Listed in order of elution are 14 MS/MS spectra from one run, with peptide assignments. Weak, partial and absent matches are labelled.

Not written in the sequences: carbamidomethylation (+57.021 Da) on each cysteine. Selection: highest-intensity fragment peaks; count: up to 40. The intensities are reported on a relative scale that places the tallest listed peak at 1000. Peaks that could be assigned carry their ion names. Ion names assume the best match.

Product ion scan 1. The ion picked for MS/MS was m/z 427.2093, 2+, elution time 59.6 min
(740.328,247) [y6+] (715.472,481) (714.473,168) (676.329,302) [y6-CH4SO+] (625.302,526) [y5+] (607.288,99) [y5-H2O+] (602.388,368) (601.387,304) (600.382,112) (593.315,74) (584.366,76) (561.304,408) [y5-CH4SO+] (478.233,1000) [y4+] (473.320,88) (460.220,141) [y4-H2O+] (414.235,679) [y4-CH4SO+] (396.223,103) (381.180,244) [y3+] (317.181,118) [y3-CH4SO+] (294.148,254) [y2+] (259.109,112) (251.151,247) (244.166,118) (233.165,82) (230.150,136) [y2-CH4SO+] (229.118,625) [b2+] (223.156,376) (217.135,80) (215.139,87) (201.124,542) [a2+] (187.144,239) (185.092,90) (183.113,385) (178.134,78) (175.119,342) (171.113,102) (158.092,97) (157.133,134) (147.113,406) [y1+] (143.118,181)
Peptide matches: {"LDFPSM(ox)K": "secure, 99%"}
Formula: C38H60N8O12S

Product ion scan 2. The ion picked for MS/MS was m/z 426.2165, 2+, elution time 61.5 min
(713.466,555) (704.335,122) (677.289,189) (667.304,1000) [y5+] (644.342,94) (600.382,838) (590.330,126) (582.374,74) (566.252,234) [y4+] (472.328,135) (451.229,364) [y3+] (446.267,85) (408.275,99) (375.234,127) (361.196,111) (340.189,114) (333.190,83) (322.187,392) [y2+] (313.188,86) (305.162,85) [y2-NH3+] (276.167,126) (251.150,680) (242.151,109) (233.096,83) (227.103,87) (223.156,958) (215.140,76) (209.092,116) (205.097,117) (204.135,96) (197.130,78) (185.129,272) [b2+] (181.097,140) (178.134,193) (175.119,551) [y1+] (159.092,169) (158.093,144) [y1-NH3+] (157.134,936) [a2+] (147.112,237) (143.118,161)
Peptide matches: {"ALTDEFR": "secure, 99%"}
Formula: C37H58N10O13

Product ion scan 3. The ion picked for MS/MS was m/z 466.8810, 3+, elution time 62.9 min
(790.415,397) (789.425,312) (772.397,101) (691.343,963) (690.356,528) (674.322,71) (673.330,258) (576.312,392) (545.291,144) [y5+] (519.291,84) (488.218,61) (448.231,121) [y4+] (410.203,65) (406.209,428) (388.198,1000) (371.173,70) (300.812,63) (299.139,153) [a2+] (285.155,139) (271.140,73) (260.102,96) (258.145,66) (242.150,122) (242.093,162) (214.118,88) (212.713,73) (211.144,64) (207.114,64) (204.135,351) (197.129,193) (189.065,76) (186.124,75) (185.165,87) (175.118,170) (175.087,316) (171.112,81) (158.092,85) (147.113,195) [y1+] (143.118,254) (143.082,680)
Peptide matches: {"YYDFQHPDVSK": "probable, 90%"}
Formula: C65H87N15O20

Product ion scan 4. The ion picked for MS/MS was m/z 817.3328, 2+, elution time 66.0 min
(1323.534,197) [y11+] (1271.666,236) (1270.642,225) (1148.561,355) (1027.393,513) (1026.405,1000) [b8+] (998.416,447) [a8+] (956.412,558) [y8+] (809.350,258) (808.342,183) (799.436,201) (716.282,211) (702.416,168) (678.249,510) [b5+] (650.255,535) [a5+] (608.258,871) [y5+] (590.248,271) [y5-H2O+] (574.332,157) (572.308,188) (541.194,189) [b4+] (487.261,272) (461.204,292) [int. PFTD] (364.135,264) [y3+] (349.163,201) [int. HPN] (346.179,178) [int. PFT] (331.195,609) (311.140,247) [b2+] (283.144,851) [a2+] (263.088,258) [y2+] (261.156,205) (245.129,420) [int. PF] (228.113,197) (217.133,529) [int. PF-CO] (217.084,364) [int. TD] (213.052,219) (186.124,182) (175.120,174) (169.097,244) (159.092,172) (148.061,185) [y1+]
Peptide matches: {"YFDDHPNHPFTDE": "secure, 99%"}
Formula: C74H92N18O25

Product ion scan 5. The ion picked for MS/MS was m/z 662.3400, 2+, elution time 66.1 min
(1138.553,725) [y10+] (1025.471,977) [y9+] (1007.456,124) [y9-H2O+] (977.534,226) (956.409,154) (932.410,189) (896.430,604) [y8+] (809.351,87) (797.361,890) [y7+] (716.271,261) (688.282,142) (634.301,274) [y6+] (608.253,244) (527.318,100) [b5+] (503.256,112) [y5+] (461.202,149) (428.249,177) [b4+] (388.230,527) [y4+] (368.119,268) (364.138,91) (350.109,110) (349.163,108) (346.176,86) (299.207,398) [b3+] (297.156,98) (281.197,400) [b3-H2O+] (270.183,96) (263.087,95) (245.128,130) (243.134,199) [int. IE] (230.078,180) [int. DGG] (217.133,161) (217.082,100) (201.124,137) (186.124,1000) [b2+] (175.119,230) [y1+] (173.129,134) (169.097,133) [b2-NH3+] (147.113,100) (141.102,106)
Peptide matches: {"GKIEVYMDGGVR": "secure, 99%"}
Formula: C57H94N16O18S

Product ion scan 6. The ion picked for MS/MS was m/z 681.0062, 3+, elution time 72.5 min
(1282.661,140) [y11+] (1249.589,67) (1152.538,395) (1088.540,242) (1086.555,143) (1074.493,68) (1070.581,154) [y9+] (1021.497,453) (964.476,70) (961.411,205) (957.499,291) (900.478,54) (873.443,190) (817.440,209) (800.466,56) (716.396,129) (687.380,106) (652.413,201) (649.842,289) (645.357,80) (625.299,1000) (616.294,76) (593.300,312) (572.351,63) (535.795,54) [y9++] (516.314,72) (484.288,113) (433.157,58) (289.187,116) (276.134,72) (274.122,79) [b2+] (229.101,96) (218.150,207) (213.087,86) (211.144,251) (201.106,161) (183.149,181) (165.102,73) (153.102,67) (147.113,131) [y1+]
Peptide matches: {"LCASGAGAAPDPAVEEIREK": "probable, 90%"}
Formula: C85H141N25O31S
Likely also present: LPMGM(ox)TAENLAAK (2+, m/z 681.84): 211.144 b2+, 218.150 y2+, 289.187 y3+, 516.314 y5+, 645.357 y6+, 716.396 y7+, 817.440 y8+, 961.411 b9+, 964.476 y9+, 1021.497 y10+, 1074.493 b10+, 1152.538 y11+, 1249.589 y12+

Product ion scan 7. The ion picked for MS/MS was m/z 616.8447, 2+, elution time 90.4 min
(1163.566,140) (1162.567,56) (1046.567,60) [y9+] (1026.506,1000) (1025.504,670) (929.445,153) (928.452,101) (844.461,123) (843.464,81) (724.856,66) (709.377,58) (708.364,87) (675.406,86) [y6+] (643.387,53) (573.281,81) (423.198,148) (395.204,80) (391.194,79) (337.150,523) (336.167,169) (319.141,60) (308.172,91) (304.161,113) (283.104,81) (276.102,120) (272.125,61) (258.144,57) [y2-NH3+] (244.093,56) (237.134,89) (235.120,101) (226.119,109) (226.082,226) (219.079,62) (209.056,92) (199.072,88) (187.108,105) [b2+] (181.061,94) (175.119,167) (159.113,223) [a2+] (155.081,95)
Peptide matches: {"SVEEITSLVQK": "uncertain, 55%", "MSLRVVRSER": "outside chance, 10%", "anything else": "outside chance, 35%"}

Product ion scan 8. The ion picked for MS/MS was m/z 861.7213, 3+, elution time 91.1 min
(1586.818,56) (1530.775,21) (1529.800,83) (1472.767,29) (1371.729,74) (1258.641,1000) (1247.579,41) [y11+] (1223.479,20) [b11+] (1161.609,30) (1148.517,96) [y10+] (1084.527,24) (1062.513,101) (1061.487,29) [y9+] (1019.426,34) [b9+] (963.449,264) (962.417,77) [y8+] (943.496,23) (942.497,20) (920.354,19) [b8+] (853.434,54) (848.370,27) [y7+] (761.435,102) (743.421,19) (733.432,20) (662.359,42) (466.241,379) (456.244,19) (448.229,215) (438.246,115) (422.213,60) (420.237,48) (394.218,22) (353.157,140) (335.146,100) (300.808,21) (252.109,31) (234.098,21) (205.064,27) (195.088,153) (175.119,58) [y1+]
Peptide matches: {"YM(ox)NGHSDVVM(ox)GLVSVNSDDLNER": "probable, 90%"}
Formula: C105H167N31O41S2
Likely also present: HGGTIPVVPTAEFQDR (2+, m/z 862.44): 195.088 b2+, 252.109 b3+, 353.157 b4+, 466.241 b5+, 662.359 b7+, 761.435 b8+, 963.449 y8+, 1258.641 y11+, 1371.729 y12+, 1472.767 y13+, 1529.800 y14+, 1586.818 y15+

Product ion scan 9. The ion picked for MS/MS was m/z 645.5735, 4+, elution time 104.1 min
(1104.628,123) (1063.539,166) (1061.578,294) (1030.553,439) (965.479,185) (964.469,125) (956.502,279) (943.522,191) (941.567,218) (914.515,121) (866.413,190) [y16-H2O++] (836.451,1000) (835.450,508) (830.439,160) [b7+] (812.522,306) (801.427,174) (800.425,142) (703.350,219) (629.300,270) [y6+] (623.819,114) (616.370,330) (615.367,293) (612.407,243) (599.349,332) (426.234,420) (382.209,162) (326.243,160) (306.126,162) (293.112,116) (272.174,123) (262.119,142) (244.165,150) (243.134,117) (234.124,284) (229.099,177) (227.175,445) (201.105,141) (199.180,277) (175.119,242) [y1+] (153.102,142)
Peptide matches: {"DVQKPYVVELEVLDGHEPDGGQR": "uncertain, 60%", "anything else": "uncertain, 40%"}

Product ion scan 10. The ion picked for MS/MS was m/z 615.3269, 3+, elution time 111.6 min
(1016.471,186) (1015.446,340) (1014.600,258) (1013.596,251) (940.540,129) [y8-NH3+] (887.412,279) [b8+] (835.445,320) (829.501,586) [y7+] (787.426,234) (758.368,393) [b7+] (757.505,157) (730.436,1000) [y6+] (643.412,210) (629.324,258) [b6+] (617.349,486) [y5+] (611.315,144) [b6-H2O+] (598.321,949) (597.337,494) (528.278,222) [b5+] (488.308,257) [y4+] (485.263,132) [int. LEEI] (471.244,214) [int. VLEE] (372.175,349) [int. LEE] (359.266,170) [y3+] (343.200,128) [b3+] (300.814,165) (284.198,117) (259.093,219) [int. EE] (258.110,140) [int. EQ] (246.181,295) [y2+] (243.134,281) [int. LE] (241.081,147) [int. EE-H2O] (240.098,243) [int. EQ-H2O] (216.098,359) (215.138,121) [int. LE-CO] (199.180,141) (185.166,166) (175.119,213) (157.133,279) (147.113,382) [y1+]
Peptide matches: {"KDVNATEEQVLEEIVK": "secure, 99%"}
Formula: C79H134N20O30

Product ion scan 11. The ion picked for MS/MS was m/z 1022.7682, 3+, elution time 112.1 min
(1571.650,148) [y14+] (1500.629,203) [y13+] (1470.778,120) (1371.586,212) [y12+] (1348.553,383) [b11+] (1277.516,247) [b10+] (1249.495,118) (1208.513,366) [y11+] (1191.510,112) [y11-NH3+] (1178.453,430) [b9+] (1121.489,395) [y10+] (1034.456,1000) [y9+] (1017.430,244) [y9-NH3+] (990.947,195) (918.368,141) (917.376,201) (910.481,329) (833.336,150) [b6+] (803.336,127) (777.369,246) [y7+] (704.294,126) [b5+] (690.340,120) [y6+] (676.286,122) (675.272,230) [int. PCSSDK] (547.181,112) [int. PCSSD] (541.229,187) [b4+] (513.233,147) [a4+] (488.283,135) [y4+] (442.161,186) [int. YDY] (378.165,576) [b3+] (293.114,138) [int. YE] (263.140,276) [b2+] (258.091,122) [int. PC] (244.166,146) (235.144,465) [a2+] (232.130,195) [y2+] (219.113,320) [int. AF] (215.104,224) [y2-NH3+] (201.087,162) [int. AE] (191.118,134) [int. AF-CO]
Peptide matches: {"VYDYYETDEVAFAEYSSPCSSDKQNV": "secure, 99%"}
Formula: C134H188N30O51S

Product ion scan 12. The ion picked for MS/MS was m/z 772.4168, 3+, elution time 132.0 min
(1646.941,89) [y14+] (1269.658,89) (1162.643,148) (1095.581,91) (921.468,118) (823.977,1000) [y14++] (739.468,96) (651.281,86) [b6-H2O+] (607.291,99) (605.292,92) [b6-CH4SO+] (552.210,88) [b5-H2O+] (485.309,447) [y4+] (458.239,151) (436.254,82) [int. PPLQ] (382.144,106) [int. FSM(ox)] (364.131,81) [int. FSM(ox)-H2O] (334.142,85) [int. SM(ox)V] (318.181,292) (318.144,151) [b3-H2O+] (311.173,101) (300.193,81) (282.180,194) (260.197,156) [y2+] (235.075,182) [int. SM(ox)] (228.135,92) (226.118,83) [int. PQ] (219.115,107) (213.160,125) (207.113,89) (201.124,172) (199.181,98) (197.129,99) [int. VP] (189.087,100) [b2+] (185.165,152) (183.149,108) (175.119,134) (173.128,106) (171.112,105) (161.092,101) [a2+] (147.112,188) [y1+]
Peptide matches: {"TSFSM(ox)VPPLQQELDKLPQLK": "probable, 90%"}
Formula: C104H171N25O32S

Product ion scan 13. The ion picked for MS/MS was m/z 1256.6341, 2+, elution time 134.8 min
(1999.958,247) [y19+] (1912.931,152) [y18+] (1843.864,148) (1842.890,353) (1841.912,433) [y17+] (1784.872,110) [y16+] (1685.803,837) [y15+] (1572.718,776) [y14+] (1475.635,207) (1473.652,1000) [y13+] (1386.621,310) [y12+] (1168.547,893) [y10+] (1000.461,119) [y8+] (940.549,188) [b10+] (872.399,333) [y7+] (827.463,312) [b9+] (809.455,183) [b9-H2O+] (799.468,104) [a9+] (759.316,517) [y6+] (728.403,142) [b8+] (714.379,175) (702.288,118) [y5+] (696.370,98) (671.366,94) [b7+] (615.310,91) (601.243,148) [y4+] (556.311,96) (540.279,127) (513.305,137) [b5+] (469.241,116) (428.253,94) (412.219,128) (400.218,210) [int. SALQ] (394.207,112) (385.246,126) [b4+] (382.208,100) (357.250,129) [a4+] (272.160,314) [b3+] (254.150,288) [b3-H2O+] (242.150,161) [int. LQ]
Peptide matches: {"ISALQSAGVIVSMSPAQLGTCMYK": "secure, 99%"}
Formula: C108H182N28O34S3

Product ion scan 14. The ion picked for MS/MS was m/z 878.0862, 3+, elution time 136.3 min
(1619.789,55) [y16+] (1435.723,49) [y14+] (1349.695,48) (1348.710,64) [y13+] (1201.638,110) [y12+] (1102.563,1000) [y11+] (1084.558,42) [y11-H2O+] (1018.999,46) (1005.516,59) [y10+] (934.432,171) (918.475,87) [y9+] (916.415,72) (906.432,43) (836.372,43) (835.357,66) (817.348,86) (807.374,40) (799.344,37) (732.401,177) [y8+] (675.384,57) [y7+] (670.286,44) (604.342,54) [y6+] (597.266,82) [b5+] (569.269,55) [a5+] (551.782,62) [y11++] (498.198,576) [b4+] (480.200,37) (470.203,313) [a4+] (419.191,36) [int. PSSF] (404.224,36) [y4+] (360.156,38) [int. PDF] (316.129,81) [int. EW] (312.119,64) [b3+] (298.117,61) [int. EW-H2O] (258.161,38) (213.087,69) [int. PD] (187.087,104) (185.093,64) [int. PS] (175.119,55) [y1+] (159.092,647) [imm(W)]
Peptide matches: {"(pyro)-QAEWVPDFGPSSFVPSWGATVTGAR": "secure, 99%"}
Formula: C122H170N30O36

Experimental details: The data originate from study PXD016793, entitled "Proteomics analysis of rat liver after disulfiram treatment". Organism of origin: Rattus norvegicus. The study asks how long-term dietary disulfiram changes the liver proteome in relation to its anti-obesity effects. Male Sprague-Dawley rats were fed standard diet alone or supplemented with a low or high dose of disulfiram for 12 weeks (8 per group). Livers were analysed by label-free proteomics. Sample conditions: strain: Sprague-Dawley; material: liver; treatment: disulfiram; dose: 100 mg/kg body weight; medium: standard diet; time: 12 weeks. Digested with trypsin. Spectra from Q Exactive, fragmentation method HCD.